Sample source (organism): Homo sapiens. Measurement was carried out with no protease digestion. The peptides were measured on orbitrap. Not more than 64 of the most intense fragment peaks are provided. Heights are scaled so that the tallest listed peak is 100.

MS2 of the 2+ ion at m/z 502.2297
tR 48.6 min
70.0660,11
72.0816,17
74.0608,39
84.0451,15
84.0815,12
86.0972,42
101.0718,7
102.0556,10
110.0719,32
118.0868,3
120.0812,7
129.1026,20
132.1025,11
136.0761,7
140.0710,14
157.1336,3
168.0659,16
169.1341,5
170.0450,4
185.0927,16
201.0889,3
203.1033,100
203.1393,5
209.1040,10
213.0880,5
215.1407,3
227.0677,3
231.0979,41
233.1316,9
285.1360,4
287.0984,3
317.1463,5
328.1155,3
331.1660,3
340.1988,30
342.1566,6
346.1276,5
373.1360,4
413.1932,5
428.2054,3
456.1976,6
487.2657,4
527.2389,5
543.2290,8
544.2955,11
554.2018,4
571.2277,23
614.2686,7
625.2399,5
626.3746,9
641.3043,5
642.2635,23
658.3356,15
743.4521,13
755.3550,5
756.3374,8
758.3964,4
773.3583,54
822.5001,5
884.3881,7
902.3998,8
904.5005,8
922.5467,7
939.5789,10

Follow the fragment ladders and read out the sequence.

In neutral form, the 2+ precursor at m/z 502.2297 has a mass of 1002.445 Da.

y series, C-terminal residue first, counted from water plus a proton (19.018):
y1 132.1025: +113.0847 = L/I
y2 203.1393: +71.0368 = A
y3 340.1988: +137.0595 = H
y4 487.2657: +147.0669 = F
y5 544.2955: +57.0298 = G
y6 658.3356: +114.0401 = N
y7 773.3583: +115.0227 = D
y8 902.3998: +129.0415 = E
Gap from the last y ion to MH+: 101.05 = T

b series, N-terminal residue first, counted from a proton (1.007):
b2 231.0979: +230.0906 = a mass that would fit E + T, or M + V
b3 346.1276: +115.0297 = D

Peptide match TEDNGFHAI; calc. mass 1002.441 Da. Caveat: nothing in these steps tells L from I.

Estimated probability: 0.99
Matched peaks: 74.06 [a(1)], 84.05 [immonium E-H2O], 86.10 [immonium L/I], 102.06 [immonium E], 110.07 [immonium H], 120.08 [immonium F], 132.10 [y(1)], 203.10 [a(2)], 203.14 [y(2)], 209.10 [int(HA)], 213.09 [b(2)-H2O], 231.10 [b(2)], 285.14 [int(FH)], 287.10 [int(DNG)], 328.12 [b(3)-H2O], 340.20 [y(3)], 342.16 [int(GFH)], 346.13 [b(3)], 413.19 [int(GFHA)], 456.20 [int(NGFH)], 487.27 [y(4)], 544.30 [y(5)], 641.30 [y(6)-NH3], 658.34 [y(6)], 755.36 [y(7)-H2O], 756.34 [y(7)-NH3], 773.36 [y(7)], 884.39 [y(8)-H2O], 902.40 [y(8)]